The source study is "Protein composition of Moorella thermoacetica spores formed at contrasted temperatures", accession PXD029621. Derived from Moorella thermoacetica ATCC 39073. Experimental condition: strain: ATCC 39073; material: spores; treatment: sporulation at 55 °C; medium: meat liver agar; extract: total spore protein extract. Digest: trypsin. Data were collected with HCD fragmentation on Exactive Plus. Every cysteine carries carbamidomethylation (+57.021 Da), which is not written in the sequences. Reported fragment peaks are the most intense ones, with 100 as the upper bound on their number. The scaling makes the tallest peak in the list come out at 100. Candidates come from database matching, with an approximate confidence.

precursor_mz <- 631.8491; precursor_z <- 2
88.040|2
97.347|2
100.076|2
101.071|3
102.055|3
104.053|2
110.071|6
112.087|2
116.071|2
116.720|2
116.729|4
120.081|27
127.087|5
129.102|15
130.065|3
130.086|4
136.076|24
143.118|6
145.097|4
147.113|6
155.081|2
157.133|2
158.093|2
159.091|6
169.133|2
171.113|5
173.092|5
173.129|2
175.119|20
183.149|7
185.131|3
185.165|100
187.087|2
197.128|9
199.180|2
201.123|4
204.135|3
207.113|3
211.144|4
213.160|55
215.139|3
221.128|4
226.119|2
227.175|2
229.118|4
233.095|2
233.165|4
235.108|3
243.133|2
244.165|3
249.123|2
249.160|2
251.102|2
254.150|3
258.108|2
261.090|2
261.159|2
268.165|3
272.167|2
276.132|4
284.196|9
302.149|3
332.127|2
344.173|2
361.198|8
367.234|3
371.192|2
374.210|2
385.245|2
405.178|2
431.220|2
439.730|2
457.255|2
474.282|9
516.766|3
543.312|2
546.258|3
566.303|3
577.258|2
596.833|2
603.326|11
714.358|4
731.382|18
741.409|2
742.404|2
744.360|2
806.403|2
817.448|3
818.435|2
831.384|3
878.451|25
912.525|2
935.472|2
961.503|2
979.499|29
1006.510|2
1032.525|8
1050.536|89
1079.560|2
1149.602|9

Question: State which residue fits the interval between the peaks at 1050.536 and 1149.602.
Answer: The observed gap, 99.066, agrees with the residue mass of valine (V), 99.068.

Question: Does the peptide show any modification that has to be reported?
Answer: No.

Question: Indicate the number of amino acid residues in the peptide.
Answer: The peptide is 10 residues long.

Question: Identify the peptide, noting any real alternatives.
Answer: IVATFQELWR
Estimated probability: 0.99

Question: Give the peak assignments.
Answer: 175.12 (y(1)), 361.20 (y(2)), 474.28 (y(3)), 603.33 (y(4)), 731.38 (y(5)), 878.45 (y(6)), 439.73 (y(6)²⁺), 979.50 (y(7)), 1050.54 (y(8)), 1149.60 (y(9)), 213.16 (b(2)), 284.20 (b(3)), 385.25 (b(4)), 158.09 (y(1)-NH3), 344.17 (y(2)-NH3), 457.26 (y(3)-NH3), 714.36 (y(5)-NH3), 431.22 (y(6)-NH3²⁺), 1032.53 (y(8)-H2O), 516.77 (y(8)-H2O²⁺), 566.30 (y(9)-H2O²⁺), 367.23 (b(4)-H2O), 185.17 (a(2)), 143.12 (int(VA-CO)), 145.10 (int(AT-CO)), 155.08 (int(AT-H2O)), 171.11 (int(VA)), 173.09 (int(AT)), 215.14 (int(EL-CO)), 221.13 (int(TF-CO)), 243.13 (int(EL)), 249.12 (int(TF)), 258.11 (int(QE)), 276.13 (int(FQ)), 371.19 (int(QEL)), 405.18 (int(FQE)), 101.07 (Q immonium), 102.06 (E immonium), 112.09 (R-NH3 immonium), 120.08 (F immonium), 159.09 (W immonium)

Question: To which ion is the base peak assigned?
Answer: Ion a(2) is the peak at m/z 185.165: the first 2 residues (IV), charge 1+, minus CO.

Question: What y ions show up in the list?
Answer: y1, y2, y3, y4, y5, y6, y7, y8 and y9.